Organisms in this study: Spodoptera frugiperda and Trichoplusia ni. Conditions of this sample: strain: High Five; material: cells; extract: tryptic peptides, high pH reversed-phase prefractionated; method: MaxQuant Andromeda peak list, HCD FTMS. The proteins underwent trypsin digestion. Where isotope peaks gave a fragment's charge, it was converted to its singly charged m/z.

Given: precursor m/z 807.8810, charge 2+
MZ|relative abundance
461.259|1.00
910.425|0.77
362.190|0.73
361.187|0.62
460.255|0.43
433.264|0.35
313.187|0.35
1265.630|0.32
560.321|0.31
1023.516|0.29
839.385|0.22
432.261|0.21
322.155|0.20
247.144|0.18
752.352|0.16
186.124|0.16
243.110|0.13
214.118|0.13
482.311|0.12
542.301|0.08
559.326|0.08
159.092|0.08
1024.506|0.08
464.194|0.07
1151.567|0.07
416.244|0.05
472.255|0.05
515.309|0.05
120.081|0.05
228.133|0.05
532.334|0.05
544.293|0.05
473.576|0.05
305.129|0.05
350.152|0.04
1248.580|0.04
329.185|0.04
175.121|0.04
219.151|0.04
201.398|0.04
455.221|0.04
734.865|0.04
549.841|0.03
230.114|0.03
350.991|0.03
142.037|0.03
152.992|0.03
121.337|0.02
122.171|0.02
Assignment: unknown
Measured neutral mass: 1613.747 Da